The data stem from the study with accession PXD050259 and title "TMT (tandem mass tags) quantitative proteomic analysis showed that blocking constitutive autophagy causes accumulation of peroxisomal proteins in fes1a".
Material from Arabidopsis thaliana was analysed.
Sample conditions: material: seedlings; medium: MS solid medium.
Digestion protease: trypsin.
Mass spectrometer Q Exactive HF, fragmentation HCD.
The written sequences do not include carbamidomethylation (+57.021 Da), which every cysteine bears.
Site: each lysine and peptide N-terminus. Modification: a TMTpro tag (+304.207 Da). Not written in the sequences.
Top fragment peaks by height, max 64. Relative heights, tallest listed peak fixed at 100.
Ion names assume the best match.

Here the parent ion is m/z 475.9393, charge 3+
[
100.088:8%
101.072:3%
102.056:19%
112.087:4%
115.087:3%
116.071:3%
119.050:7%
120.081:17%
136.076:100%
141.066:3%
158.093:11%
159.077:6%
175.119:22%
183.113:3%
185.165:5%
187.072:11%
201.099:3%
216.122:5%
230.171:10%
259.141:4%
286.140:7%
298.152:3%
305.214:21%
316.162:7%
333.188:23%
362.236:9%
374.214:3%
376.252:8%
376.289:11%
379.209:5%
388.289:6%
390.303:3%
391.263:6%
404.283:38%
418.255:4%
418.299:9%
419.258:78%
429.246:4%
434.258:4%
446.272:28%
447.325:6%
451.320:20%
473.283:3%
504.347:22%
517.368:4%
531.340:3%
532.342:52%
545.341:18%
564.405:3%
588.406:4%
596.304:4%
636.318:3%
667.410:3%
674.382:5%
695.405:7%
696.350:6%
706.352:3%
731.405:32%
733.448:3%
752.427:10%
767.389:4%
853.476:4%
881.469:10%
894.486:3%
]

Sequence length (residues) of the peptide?
Its length is 10 residues.

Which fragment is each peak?
136.076 = Imm-Y, 419.258 = b1, 532.342 = b2, 731.405 = y7, 446.272 = y4, 333.188 = y3, 504.347 = a2, 175.119 = y1, 305.214 = cleaved tag, 102.056 = Imm-E, 545.341 = y5, 158.093 = y1-17, 187.072 = int GE, 752.427 = b4, 881.469 = b5, 316.162 = y3-17, 695.405 = b3, 286.140 = int GEV, 391.263 = a1, 159.077 = int GT, 674.382 = y6, 429.246 = y4-17, 853.476 = a5, 112.087 = Imm-R-17, 259.141 = y2-17, 141.066 = int GT-18, 667.410 = a3

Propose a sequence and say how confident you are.
* NLYGEVIGTR (99%)

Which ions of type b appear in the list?
b1, b2, b3, b4 and b5.